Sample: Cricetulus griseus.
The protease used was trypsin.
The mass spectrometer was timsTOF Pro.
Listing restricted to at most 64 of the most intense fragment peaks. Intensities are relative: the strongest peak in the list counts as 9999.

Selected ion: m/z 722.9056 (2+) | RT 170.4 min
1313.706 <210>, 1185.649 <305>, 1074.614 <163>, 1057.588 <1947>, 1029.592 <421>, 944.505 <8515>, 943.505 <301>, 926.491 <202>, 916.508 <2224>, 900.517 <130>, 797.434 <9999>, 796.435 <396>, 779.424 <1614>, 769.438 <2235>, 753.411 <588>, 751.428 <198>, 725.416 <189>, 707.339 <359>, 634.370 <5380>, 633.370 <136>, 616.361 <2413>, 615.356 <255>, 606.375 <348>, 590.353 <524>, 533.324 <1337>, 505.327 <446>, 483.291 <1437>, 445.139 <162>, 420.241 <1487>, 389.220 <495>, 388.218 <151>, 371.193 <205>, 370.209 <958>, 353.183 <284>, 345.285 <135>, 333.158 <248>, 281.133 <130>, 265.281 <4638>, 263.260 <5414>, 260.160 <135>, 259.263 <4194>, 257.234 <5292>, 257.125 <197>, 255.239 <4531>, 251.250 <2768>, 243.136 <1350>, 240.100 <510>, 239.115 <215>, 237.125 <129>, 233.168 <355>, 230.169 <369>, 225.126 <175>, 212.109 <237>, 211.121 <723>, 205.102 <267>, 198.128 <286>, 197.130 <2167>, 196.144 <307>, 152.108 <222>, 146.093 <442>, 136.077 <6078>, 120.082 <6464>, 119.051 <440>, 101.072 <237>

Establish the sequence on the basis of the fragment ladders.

The precursor's neutral mass is 1443.797 Da, given m/z 722.9056 and charge 2+.

In the b series, reading runs from the N-terminus and begins at a proton (1.007):
b1 420.241: +419.234 = D with the terminal +304.21
b2 533.324: +113.083 = L/I
b3 634.370: +101.046 = T
b4 797.434: +163.064 = Y
b5 944.505: +147.071 = F
b6 1057.588: +113.083 = L/I
b7 1185.649: +128.061 = Q
b8 1313.706: +128.057 = Q
Last b ion to whole peptide (MH+, less water): 113.09 = L/I

Answer: the peptide is (+304.21)-DITYFIQQL, with calculated mass 1443.793 Da. Telling L from I takes more than these masses.

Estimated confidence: very strong, 99%
Annotation: 260.160: y2; 388.218: y3; 420.241: b1; 533.324: b2; 634.370: b3; 797.434: b4; 944.505: b5; 1057.588: b6; 1185.649: b7; 1313.706: b8; 243.136: y2-17; 370.209: y3-18; 371.193: y3-17; 483.291: y4-18; 616.361: b3-18; 779.424: b4-18; 926.491: b5-18; 505.327: a2; 606.375: a3; 769.438: a4; 916.508: a5; 1029.592: a6; 257.125: internal QQ; 389.220: internal FIQ; 101.072: imm(Q); 120.082: imm(F); 136.077: imm(Y)